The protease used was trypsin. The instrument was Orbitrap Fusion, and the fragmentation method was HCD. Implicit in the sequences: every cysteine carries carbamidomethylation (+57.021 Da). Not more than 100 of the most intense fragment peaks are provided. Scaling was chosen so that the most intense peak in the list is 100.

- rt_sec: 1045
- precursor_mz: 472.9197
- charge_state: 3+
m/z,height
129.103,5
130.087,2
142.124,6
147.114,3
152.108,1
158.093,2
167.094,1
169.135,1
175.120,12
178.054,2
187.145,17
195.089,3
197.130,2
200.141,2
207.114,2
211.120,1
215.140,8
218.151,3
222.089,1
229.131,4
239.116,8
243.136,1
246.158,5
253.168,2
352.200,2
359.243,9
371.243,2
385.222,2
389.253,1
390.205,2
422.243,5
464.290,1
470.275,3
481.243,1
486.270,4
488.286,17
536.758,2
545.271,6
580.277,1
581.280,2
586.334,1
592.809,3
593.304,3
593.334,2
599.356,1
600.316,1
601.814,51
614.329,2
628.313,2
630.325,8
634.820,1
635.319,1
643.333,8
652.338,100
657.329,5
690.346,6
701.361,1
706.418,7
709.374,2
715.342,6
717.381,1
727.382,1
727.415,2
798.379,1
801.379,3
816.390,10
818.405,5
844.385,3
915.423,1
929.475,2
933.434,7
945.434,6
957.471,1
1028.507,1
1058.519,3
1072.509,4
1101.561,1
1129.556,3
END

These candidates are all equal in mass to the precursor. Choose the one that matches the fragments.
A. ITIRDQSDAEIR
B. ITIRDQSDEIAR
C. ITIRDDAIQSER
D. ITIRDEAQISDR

B

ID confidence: confident
Marked peaks: 158.093 (y1-17) | 175.120 (y1) | 187.145 (a2) | 197.130 (b2-18) | 215.140 (b2) | 229.131 (y2-17) | 243.136 (internal EI) | 246.158 (y2) | 359.243 (y3) | 371.243 (internal TIR) | 385.222 (internal IRD) | 470.275 (y4-18) | 486.270 (internal TIRD) | 488.286 (y4) | 536.758 (y9-17^2+) | 545.271 (y9^2+) | 592.809 (y10-18^2+) | 593.304 (y10-17^2+) | 599.356 (b5) | 601.814 (y10^2+) | 643.333 (y11-18^2+) | 652.338 (y11^2+) | 690.346 (y6) | 727.415 (b6) | 801.379 (y7-17) | 818.405 (y7) | 915.423 (y8-18) | 929.475 (b8) | 933.434 (y8) | 1058.519 (b9) | 1072.509 (y9-17)